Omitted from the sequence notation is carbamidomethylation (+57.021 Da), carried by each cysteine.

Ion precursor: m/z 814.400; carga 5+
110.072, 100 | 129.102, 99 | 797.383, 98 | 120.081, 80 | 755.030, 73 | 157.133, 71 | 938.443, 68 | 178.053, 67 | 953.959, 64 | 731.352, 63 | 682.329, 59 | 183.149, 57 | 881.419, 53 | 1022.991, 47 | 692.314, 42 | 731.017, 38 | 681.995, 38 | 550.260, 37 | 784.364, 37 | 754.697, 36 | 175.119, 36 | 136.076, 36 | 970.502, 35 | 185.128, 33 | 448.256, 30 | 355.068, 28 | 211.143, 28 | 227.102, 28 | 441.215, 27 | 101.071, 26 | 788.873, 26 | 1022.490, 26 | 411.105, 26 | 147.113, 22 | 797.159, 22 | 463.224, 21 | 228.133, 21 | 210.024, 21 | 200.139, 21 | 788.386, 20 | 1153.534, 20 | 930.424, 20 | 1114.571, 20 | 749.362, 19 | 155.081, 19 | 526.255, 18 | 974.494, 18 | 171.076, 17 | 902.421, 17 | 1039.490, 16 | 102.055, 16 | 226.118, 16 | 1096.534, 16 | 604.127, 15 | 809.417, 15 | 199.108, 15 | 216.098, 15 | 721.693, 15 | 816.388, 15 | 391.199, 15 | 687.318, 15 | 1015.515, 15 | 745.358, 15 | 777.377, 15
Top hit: ALSGPEPAKDN(+0.98)VEDRTPEHFALVPLTESQGPPHSGSGSR (fair, 65%) or ALSGPEPAKDNVEDRTPEHFALVPLTESQGPPHSGSGSR selected as M+1 (speculative, 25%)
Species: Homo sapiens; Measured neutral mass: 4066.964 Da
Peak annotations, taking the likeliest candidate: 110.072 imm(H); 797.383 y16++; 120.081 imm(F); 755.030 b21+++; 157.133 a2+; 938.443 y10+; 731.352 b20+++; 682.329 b19+++; 183.149 internal-PL-CO; 881.419 y9+; 1022.991 b19++; 692.314 y14++; 550.260 y6+; 784.364 y8+; 175.119 y1+; 185.128 b2+; 211.143 internal-PL; 227.102 internal-PE; 441.215 y9++; 101.071 imm(Q); 788.873 y16-NH3++; 463.224 y5+; 200.139 internal-AK; 788.386 y16-H2O++; 1153.534 y12+; 155.081 internal-GP; 102.055 imm(E); 1096.534 b20++; 199.108 internal-TP; 216.098 internal-SQ; 687.318 y7+

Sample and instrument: The sample was taken from Homo sapiens. The sample: material: peripheral blood mononuclear cells; treatment: inflammatory stimulation; extract: nuclear proteins; method: Q Exactive LC-MS/MS. Peptides were produced with trypsin as the protease. Fragment ions were generated by HCD.